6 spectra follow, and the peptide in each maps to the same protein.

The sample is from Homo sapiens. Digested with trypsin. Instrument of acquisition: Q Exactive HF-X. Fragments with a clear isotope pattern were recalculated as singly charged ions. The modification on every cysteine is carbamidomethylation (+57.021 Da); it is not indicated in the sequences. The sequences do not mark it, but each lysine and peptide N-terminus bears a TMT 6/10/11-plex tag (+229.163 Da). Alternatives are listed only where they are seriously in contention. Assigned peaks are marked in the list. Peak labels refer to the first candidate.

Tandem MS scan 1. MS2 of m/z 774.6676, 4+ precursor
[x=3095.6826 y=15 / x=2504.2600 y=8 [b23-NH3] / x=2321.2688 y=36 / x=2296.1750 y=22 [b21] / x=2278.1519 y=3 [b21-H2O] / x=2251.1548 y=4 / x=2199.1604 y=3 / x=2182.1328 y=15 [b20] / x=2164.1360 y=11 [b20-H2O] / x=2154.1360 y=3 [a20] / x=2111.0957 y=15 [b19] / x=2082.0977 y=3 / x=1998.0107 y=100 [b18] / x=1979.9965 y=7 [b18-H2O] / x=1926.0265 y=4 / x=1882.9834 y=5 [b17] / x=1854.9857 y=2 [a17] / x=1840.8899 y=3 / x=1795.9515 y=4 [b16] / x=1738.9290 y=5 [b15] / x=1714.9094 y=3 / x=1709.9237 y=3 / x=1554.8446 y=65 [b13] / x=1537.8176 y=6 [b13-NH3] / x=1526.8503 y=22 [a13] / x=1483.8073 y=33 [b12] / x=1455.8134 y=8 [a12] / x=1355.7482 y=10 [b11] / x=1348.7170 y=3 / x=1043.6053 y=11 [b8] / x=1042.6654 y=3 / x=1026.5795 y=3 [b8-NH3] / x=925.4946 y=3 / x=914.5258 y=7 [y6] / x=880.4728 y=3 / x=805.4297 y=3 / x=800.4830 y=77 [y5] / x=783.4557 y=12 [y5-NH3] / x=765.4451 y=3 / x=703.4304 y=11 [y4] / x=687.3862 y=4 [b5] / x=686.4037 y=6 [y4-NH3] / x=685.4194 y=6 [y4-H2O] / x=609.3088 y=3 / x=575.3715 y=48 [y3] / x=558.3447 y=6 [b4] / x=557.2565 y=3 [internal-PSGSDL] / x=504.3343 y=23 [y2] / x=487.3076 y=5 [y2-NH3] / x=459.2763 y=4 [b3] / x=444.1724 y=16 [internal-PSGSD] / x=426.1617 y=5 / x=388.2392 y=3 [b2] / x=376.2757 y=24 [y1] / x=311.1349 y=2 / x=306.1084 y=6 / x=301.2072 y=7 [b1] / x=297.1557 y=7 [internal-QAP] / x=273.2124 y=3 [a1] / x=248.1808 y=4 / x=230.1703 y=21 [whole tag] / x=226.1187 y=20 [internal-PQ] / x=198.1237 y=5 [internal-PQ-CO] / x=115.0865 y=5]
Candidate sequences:
- ASAVESLRPSQQAPSGSDLANPQAQK (0.99)

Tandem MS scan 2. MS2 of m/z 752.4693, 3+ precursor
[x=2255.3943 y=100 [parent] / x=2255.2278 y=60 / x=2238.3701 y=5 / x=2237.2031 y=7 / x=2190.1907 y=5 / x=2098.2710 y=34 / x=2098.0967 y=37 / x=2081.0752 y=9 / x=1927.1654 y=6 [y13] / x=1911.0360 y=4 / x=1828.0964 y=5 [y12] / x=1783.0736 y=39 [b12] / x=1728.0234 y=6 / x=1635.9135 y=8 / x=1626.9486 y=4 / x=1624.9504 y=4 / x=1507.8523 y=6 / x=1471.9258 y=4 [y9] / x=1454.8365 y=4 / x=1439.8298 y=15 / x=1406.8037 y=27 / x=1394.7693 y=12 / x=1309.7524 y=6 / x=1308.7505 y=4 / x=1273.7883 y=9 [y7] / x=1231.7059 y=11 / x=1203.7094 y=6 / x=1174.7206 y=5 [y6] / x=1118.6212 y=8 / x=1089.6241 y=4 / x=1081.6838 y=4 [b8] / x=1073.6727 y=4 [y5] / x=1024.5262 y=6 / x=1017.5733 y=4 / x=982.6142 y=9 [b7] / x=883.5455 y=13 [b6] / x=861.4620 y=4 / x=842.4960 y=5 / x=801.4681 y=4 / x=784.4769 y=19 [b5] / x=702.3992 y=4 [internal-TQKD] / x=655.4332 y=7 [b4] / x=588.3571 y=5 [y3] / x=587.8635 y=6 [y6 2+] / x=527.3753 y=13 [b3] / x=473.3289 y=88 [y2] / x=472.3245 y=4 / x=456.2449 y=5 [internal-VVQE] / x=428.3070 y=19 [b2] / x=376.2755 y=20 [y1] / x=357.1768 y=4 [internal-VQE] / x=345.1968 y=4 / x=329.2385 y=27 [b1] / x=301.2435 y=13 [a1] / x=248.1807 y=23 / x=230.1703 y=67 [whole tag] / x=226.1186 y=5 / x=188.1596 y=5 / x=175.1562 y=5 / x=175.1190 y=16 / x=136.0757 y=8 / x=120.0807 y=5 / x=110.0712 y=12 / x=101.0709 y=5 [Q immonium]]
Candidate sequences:
- VVVQEVVVTQKDPK (0.99)

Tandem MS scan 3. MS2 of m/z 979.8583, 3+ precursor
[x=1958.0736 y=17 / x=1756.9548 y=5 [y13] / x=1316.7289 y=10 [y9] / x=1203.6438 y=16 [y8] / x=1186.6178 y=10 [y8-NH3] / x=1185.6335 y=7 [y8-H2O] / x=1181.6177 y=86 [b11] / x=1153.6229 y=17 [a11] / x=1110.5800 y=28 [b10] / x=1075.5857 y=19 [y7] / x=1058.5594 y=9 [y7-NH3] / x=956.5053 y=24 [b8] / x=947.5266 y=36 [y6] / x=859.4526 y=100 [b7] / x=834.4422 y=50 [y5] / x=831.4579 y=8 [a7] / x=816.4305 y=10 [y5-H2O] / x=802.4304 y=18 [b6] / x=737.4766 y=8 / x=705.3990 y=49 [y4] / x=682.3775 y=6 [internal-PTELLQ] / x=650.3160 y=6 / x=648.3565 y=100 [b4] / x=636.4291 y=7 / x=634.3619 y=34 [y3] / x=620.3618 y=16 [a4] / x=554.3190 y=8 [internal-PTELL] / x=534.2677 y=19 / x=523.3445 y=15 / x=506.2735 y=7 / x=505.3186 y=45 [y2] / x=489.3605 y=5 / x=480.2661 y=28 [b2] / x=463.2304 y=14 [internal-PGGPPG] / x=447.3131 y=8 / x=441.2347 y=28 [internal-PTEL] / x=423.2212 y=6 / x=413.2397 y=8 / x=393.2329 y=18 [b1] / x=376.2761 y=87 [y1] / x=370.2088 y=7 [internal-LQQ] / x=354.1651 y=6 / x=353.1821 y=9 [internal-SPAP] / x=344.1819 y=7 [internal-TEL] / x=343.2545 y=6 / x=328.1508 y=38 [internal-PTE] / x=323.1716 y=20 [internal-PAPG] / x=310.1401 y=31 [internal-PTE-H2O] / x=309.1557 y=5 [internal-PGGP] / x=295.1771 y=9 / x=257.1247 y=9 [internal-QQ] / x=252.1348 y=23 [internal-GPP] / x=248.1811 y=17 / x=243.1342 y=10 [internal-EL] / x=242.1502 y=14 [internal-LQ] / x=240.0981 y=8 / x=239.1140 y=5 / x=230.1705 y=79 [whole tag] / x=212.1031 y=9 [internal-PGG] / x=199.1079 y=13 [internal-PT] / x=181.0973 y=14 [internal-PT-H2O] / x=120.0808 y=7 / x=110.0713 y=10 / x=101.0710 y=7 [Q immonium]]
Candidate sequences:
- YSPAPGGPPGAPTELLQQLEAEEK (0.99)

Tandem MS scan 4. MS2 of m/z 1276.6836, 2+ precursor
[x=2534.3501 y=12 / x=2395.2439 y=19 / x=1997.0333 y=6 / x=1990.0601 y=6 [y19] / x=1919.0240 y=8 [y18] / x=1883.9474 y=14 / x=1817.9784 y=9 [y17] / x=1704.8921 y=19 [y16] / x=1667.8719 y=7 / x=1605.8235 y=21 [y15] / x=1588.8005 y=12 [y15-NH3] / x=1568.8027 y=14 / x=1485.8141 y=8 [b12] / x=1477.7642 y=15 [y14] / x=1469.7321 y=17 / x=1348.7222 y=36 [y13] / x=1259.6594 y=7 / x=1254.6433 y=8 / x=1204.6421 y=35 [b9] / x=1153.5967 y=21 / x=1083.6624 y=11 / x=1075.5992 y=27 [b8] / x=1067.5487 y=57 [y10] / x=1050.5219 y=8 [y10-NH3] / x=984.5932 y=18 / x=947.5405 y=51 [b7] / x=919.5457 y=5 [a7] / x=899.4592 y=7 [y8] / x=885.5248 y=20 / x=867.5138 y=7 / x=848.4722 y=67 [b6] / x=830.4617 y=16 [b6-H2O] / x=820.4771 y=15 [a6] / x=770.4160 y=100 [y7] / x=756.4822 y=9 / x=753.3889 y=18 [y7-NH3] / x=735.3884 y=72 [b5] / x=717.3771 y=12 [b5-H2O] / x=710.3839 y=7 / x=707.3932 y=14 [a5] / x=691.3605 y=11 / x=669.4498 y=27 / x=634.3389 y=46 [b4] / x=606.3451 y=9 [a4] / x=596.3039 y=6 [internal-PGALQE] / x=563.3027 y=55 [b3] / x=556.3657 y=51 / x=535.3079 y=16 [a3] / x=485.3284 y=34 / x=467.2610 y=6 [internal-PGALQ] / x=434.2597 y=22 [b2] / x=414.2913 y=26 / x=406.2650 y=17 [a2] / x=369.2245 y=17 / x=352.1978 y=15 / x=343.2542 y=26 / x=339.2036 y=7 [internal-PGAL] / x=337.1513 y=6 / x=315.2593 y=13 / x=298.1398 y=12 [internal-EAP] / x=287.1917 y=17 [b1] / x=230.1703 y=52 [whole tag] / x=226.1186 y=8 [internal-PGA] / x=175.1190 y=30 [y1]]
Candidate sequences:
- GFEATLVQEAPIPAEPGALQER (0.98)

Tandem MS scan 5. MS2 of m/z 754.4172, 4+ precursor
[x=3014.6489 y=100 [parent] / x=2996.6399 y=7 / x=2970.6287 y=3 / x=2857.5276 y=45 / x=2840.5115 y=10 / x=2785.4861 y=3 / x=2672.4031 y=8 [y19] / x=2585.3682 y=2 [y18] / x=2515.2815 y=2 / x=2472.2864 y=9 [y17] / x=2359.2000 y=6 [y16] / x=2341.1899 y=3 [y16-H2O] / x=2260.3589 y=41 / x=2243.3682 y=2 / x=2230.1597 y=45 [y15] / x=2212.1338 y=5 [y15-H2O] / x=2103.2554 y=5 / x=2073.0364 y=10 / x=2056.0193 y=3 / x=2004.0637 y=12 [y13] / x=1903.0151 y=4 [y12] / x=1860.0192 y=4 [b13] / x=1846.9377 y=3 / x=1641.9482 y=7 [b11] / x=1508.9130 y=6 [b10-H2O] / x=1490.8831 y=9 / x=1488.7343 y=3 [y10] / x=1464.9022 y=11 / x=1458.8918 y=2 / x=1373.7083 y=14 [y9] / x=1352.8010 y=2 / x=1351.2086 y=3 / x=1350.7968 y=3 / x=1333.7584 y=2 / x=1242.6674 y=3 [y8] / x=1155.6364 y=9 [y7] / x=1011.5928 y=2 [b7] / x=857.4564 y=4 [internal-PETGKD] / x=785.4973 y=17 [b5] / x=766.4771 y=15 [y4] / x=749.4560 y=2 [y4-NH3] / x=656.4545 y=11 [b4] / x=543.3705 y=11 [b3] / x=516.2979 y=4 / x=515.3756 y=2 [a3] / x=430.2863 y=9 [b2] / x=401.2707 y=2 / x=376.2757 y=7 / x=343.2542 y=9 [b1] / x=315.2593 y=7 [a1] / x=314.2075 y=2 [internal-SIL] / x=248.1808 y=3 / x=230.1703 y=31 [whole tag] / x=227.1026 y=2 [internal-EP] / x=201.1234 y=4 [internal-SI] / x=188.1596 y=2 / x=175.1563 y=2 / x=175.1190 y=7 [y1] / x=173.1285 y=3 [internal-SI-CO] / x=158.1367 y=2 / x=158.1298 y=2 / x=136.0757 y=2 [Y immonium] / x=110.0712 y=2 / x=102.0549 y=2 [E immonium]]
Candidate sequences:
- ISILEPETGKDMSPYEAYKR (0.99)

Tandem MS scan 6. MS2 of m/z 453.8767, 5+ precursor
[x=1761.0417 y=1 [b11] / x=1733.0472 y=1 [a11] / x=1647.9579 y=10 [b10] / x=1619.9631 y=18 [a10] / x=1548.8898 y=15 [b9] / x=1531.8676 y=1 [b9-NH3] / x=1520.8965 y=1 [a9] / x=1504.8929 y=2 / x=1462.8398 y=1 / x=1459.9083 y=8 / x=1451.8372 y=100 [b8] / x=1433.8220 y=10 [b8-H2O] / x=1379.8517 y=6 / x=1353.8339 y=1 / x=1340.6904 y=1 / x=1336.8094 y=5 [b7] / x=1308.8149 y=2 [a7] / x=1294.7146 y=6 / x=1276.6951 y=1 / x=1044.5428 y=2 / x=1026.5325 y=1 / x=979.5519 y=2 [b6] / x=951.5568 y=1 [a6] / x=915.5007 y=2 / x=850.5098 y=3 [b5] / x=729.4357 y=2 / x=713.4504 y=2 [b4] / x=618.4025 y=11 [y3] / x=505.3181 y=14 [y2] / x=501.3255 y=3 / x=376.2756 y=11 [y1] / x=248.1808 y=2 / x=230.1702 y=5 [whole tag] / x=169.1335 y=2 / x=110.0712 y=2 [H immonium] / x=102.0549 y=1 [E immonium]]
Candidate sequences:
- EVVRHEKDPVLEK (0.99)

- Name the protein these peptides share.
  Envoplakin (EVPL, Q92817).